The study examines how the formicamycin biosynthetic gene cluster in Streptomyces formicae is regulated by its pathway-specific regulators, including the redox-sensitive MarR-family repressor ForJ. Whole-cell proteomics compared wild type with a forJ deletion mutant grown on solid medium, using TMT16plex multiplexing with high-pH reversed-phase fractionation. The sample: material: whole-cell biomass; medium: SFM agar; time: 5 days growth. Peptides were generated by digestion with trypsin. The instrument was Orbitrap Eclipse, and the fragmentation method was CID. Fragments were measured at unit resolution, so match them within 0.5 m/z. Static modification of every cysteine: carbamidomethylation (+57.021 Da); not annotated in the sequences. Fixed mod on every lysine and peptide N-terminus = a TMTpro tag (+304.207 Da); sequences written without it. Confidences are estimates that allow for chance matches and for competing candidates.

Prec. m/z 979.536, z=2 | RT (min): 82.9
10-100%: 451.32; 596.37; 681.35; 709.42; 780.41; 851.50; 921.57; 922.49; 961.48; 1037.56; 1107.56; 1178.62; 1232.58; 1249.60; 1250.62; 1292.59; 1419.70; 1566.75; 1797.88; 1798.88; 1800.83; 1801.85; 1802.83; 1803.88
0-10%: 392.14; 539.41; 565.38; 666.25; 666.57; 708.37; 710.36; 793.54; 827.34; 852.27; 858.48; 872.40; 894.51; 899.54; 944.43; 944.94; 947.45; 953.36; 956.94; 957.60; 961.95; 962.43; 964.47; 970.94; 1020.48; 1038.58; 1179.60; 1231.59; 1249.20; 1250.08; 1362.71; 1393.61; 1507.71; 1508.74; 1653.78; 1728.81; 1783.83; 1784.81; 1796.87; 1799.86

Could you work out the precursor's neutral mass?
1957.057 Da, which is the difference m/z − 1.00728 multiplied by 2.

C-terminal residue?
K, lysine.

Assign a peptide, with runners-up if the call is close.
SFGLPDWANTNK (0.99)

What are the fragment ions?
b1	392.14
y1	451.32
b2	539.41
y2	565.38
b3	596.37
y3	666.57
a4	681.35
b4	709.42
b4+i	710.36
y4	780.41
y5	851.50
b6	921.57
b6+i	922.49
y6-17	1020.48
y6	1037.56
y6+i	1038.58
b7	1107.56
b8	1178.62
b8+i	1179.60
y8-18	1231.59
y8-17	1232.58
y8	1249.60
b9	1292.59
y9	1362.71
b10	1393.61
y10	1419.70
b11	1507.71
b11+i	1508.74
y11	1566.75